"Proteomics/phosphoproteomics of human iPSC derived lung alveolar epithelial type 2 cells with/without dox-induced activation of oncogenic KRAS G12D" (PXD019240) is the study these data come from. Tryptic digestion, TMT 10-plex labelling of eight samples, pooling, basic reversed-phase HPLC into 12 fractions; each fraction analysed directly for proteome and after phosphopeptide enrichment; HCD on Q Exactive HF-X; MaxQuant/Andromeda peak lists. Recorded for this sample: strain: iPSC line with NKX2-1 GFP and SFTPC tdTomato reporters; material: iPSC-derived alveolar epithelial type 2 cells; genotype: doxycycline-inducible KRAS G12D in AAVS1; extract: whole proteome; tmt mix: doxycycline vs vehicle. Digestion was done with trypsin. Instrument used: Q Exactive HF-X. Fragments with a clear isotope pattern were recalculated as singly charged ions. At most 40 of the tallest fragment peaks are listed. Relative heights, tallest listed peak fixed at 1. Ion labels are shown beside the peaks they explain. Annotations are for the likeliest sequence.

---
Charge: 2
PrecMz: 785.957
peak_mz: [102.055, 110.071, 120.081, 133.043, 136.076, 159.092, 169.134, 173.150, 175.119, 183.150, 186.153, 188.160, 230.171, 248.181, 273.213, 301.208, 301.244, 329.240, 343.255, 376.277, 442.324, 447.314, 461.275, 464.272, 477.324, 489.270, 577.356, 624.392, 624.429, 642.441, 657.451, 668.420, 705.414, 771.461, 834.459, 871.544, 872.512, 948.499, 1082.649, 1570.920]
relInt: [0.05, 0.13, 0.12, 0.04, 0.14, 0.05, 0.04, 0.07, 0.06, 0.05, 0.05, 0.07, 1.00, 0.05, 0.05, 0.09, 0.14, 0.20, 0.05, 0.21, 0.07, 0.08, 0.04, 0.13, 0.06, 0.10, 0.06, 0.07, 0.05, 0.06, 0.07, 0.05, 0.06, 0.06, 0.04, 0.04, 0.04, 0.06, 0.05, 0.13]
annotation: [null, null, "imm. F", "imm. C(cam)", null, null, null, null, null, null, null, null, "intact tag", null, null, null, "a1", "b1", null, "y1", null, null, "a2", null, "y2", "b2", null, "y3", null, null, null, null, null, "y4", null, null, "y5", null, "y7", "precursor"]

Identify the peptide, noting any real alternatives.
#1 [TMT6plex]-VC[Carbamidomethyl]PLTFFTK[TMT6plex] (99%)

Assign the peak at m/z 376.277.
m/z 376.277 is due to y1, that is, the last residue (K), charge 1+.